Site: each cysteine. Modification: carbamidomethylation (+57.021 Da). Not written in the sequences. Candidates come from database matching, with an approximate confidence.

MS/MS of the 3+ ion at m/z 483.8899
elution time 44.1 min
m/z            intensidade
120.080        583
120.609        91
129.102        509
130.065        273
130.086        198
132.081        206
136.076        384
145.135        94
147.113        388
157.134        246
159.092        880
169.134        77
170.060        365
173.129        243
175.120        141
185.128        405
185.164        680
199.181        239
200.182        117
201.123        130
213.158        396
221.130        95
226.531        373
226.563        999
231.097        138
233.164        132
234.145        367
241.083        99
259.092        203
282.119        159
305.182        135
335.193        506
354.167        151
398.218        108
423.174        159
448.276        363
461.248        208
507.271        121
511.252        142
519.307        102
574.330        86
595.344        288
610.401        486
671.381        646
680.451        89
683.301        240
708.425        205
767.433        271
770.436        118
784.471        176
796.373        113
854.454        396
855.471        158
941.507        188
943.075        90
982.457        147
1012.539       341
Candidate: WSGHWLGDNYSK (confident)
Molecular formula: C67H88N18O19 | Theoretical neutral mass: 1448.6473 Da | Precursor error: +0.4 ppm | Matched intensity: 21% | Measured neutral mass: 1448.648 Da
Explained peaks: 129.10 [y1-H2O]; 130.09 [y1-NH3]; 136.08 [Imm-Y]; 147.11 [y1]; 159.09 [Imm-W]; 234.15 [y2]; 511.25 [y4]; 683.30 [y6]; 982.46 [y8]
Probable co-eluting peptide: AILPITQGR [z=2] - 175.12 [y1]; 185.13 [b2]; 461.25 [y4]; 574.33 [y5]; 671.38 [y6]; 784.47 [y7]

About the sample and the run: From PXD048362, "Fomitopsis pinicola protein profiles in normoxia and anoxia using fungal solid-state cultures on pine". Organism(s): Fomitopsis pinicola. Digestion of the proteins employed trypsin. The spectra were recorded on Orbitrap Exploris 480.